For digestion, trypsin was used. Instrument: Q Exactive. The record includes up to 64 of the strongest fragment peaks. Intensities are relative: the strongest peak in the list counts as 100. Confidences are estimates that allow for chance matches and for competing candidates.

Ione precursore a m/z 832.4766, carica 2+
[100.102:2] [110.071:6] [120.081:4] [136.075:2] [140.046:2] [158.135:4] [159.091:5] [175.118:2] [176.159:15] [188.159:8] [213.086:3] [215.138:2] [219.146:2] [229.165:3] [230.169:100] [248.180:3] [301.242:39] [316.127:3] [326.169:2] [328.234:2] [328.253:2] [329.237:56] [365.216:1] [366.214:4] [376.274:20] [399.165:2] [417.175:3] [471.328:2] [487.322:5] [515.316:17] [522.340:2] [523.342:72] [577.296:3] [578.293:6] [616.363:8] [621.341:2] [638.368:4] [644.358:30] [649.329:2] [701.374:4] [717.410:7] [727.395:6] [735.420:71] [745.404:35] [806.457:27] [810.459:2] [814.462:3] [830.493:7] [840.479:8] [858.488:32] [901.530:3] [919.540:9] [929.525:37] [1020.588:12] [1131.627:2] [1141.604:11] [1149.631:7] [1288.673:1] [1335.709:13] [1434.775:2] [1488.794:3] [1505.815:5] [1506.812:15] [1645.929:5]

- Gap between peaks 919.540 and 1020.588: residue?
  The separation is 101.048, consistent with threonine (T) at residue mass 101.048.

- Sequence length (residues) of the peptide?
  Residue count: 10.

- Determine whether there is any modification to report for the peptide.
  Yes, the peptide carries a TMT 6/10/11-plex tag on the N-terminus and a TMT 6/10/11-plex tag on K10.

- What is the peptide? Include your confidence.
  [TMT6plex]-VWETLAPDFK[TMT6plex]
Probability correct: 0.99

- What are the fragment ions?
  230.169 → tag ion
523.342 → y2
735.420 → y4
329.237 → b1
301.242 → a1
929.525 → b6
745.404 → b4
858.488 → b5
644.358 → b3
806.457 → y5
376.274 → y1
515.316 → b2
1335.709 → y9
1020.588 → y7
1141.604 → b8
919.540 → y6
840.479 → b5-H2O
616.363 → a3
1149.631 → y8
830.493 → a5
717.410 → y4-H2O
727.395 → b4-H2O
487.322 → a2
159.091 → W immonium
638.368 → y3
120.081 → F immonium
417.175 → internal WET
316.127 → internal WE
901.530 → y6-H2O
213.086 → internal PD
399.165 → internal WET-H2O
621.341 → y3-NH3
1131.627 → y8-H2O
215.138 → internal TL
1288.673 → b9

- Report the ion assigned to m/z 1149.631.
  You are looking at y8 at m/z 1149.631, which corresponds to the last 8 residues (ETLAPDFK), charge 1+.

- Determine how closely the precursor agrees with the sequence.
  The theoretical value, m/z 832.4766, yields a relative error of 0.0 ppm.

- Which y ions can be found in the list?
  y1, y2, y3, y4, y5, y6, y7, y8 and y9.